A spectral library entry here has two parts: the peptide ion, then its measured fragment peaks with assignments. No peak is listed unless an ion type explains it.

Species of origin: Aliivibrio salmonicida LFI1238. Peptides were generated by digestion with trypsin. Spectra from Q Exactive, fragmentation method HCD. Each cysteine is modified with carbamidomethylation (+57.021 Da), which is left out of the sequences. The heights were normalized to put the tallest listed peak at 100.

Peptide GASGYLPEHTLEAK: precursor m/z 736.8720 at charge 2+
{110.072, 21%} (H immonium)
{129.066, 21%} (b(2))
{129.102, 24%} (y(1)-H2O)
{130.086, 11%} (y(1)-NH3)
{136.076, 54%} (Y immonium)
{147.113, 20%} (y(1))
{193.097, 6%} (internal-GY-CO)
{198.087, 7%} (b(3)-H2O)
{200.139, 6%} (y(2)-H2O)
{216.098, 11%} (b(3))
{218.150, 31%} (y(2))
{221.092, 8%} (internal-GY)
{255.109, 20%} (b(4)-H2O)
{273.119, 10%} (b(4))
{290.113, 6%} (internal-SGY-H2O)
{308.124, 26%} (internal-SGY)
{329.182, 7%} (y(3)-H2O)
{364.161, 7%} (internal-PEH)
{408.187, 29%} (a(5))
{418.172, 12%} (b(5)-H2O)
{436.182, 21%} (b(5))
{460.276, 8%} (y(4))
{462.743, 18%} (y(8) 2+)
{465.209, 7%} (internal-PEHT)
{481.241, 4%} (internal-EHTL)
{519.285, 8%} (y(9) 2+)
{521.272, 10%} (a(6))
{531.257, 9%} (b(6)-H2O)
{549.265, 5%} (b(6))
{561.323, 12%} (y(5))
{578.293, 10%} (internal-PEHTL)
{698.383, 16%} (y(6))
{707.335, 16%} (internal-PEHTLE)
{827.427, 5%} (y(7))
{906.466, 10%} (y(8)-H2O)
{924.478, 100%} (y(8))
{1037.562, 17%} (y(9))
Chance of being right: 99%

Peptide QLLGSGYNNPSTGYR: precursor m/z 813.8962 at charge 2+
{136.076, 13%} (Y immonium)
{145.061, 4%} (internal-GS)
{171.113, 5%} (internal-LG)
{175.119, 26%} (y(1))
{214.155, 100%} (a(2))
{224.139, 42%} (b(2)-H2O)
{225.123, 11%} (b(2)-NH3)
{240.134, 11%} (internal-LGS-H2O)
{242.150, 59%} (b(2))
{258.145, 7%} (internal-LGS)
{337.223, 14%} (b(3)-H2O)
{338.207, 27%} (b(3)-NH3)
{355.233, 31%} (b(3))
{394.245, 5%} (b(4)-H2O)
{395.203, 23%} (y(3))
{395.229, 19%} (b(4)-NH3)
{482.261, 5%} (b(5)-NH3)
{496.251, 12%} (y(4))
{583.283, 12%} (y(5))
{663.311, 6%} (y(6)-NH3)
{680.335, 94%} (y(6))
{777.354, 6%} (y(7)-NH3)
{794.376, 24%} (y(7))
{804.891, 36%} (parent-H2O 2+)
{805.392, 41%} (parent-H2O 2+ isotope)
{891.395, 5%} (y(8)-NH3)
{908.421, 43%} (y(8))
{1071.486, 14%} (y(9))
{1128.506, 37%} (y(10))
{1215.537, 19%} (y(11))
{1254.551, 5%} (y(12)-H2O)
{1255.542, 8%} (y(12)-NH3)
{1272.560, 63%} (y(12))
{1385.645, 41%} (y(13))
Chance of being right: 99%

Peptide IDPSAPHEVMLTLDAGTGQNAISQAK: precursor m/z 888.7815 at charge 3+
{185.092, 9%} (internal-PS)
{186.087, 10%} (internal-GQ)
{187.144, 19%} (internal-LT-CO)
{201.123, 24%} (a(2))
{215.139, 19%} (internal-LT)
{216.098, 13%} (internal-SQ)
{218.150, 27%} (y(2))
{229.118, 28%} (b(2))
{235.119, 18%} (internal-PH)
{238.118, 14%} (internal-PSA-H2O)
{244.093, 7%} (internal-DAG)
{256.129, 7%} (internal-PSA)
{300.156, 7%} (internal-LDA)
{329.183, 11%} (y(3)-NH3)
{330.166, 20%} (internal-TLD)
{346.208, 10%} (y(3))
{359.680, 12%} (b(7) 2+)
{364.162, 12%} (internal-PHE)
{433.240, 100%} (y(4))
{443.251, 7%} (internal-LTLD)
{463.229, 14%} (internal-PHEV)
{484.240, 10%} (b(5))
{528.776, 10%} (y(11)-H2O 2+)
{546.326, 30%} (y(5))
{594.270, 9%} (internal-PHEVM)
{617.362, 24%} (y(6))
{619.283, 14%} (internal-PSAPHE)
{637.315, 8%} (b(12)-H2O 2+)
{646.322, 29%} (b(12) 2+)
{707.357, 12%} (internal-PHEVML)
{718.350, 25%} (b(7))
{731.404, 33%} (y(7))
{842.434, 10%} (y(8)-NH3)
{847.391, 10%} (b(8))
{859.464, 11%} (y(8))
{899.459, 8%} (y(9)-NH3)
{916.480, 52%} (y(9))
{946.464, 15%} (b(9))
{1017.536, 21%} (y(10))
{1056.544, 13%} (y(11)-H2O)
{1074.554, 50%} (y(11))
{1077.502, 24%} (b(10))
{1127.576, 12%} (y(12)-H2O)
{1145.592, 24%} (y(12))
{1190.587, 17%} (b(11))
{1242.601, 10%} (y(13)-H2O)
{1260.616, 24%} (y(13))
{1273.631, 18%} (b(12)-H2O)
{1291.636, 27%} (b(12))
{1519.742, 9%} (b(14))
Chance of being right: 99%

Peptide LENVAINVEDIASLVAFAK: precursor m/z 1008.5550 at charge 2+
{147.113, 10%} (y(1))
{157.134, 9%} (internal-AI-CO)
{171.113, 8%} (internal-VA)
{185.128, 14%} (internal-AI)
{185.165, 11%} (internal-LV-CO)
{186.124, 46%} (internal-NV-CO)
{201.124, 10%} (y(2)-NH3)
{213.160, 8%} (internal-LV)
{214.119, 39%} (internal-NV)
{215.139, 22%} (a(2))
{216.098, 7%} (internal-EN-CO)
{218.150, 17%} (y(2))
{226.082, 11%} (internal-EN-H2O)
{228.134, 14%} (internal-IN)
{229.118, 7%} (internal-VE)
{243.134, 66%} (b(2))
{244.093, 22%} (internal-EN)
{284.197, 12%} (internal-VAI)
{285.156, 31%} (internal-NVA)
{299.171, 14%} (internal-AIN)
{325.151, 23%} (internal-ENV-H2O)
{327.203, 7%} (internal-INV)
{343.161, 23%} (internal-ENV)
{357.177, 100%} (b(3))
{365.218, 19%} (y(3))
{398.239, 16%} (internal-NVAI)
{414.198, 21%} (internal-ENVA)
{428.251, 37%} (a(4))
{436.255, 44%} (y(4))
{456.245, 30%} (b(4))
{458.187, 8%} (internal-NVED)
{499.288, 16%} (a(5))
{510.256, 25%} (b(5)-NH3)
{527.283, 37%} (b(5))
{535.324, 24%} (y(5))
{623.342, 8%} (b(6)-NH3)
{640.366, 13%} (b(6))
{648.406, 9%} (y(6))
{735.440, 20%} (y(7))
{806.478, 19%} (y(8))
{919.561, 15%} (y(9))
{1034.589, 16%} (y(10))
{1163.630, 46%} (y(11))
{1262.698, 20%} (y(12))
{1359.726, 8%} (y(13)-NH3)
{1376.742, 52%} (y(13))
{1489.825, 31%} (y(14))
{1560.864, 20%} (y(15))
Chance of being right: 99%

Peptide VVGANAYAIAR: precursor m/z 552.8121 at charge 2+
{86.097, 31%} (L/I immonium)
{87.056, 6%} (N immonium)
{101.071, 6%} (internal-GA-CO)
{112.087, 2%} (R-NH3 immonium)
{129.066, 4%} (internal-GA)
{129.102, 12%} (internal-VG-CO)
{136.076, 49%} (Y immonium)
{157.097, 5%} (internal-VG)
{157.133, 5%} (internal-AI-CO)
{158.092, 3%} (y(1)-NH3)
{171.149, 100%} (a(2))
{175.119, 16%} (y(1))
{185.128, 2%} (internal-AI)
{186.087, 3%} (internal-AN)
{199.144, 27%} (b(2))
{207.113, 2%} (internal-AY-CO)
{228.134, 5%} (internal-VGA)
{229.129, 2%} (y(2)-NH3)
{235.107, 2%} (internal-AY)
{243.109, 4%} (internal-GAN)
{246.156, 5%} (y(2))
{256.165, 17%} (b(3))
{299.208, 3%} (a(4))
{314.146, 4%} (internal-GANA)
{327.203, 2%} (b(4))
{359.239, 3%} (y(3))
{424.218, 2%} (b(5)-NH3)
{430.277, 10%} (y(4))
{593.340, 15%} (y(5))
{664.377, 9%} (y(6))
{778.419, 10%} (y(7))
{849.456, 3%} (y(8))
{906.478, 29%} (y(9))
{1005.545, 2%} (y(10))
Chance of being right: 99%

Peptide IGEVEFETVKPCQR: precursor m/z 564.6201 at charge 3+
{120.081, 25%} (F immonium)
{133.043, 9%} (C(cam) immonium)
{143.118, 15%} (a(2))
{159.076, 6%} (internal-GE-CO)
{171.113, 40%} (b(2))
{173.128, 6%} (internal-TV-CO)
{175.119, 17%} (y(1))
{183.113, 15%} (internal-TV-H2O)
{187.071, 26%} (internal-GE)
{201.123, 26%} (internal-TV)
{211.108, 7%} (internal-EV-H2O)
{229.118, 35%} (internal-EV)
{249.123, 13%} (internal-EF-CO)
{259.108, 5%} (internal-EF-H2O)
{277.118, 18%} (internal-EF)
{286.139, 19%} (internal-GEV)
{300.155, 19%} (b(3))
{344.681, 7%} (y(5) 2+)
{360.155, 8%} (internal-FET-H2O)
{378.165, 7%} (internal-FET)
{415.182, 7%} (internal-GEVE)
{444.739, 8%} (y(7) 2+)
{509.261, 8%} (y(8) 2+)
{543.234, 5%} (y(4)-NH3)
{560.260, 100%} (y(4))
{582.794, 26%} (y(9) 2+)
{638.310, 8%} (y(10)-H2O 2+)
{647.315, 21%} (y(10) 2+)
{688.355, 47%} (y(5))
{696.850, 18%} (y(11) 2+)
{697.352, 20%} (y(11) 2+ isotope)
{761.371, 8%} (y(12) 2+)
{787.423, 21%} (y(6))
{789.881, 39%} (y(13) 2+)
{888.471, 30%} (y(7))
{1017.514, 25%} (y(8))
{1164.584, 18%} (y(9))
{1293.623, 8%} (y(10))
Chance of being right: 99%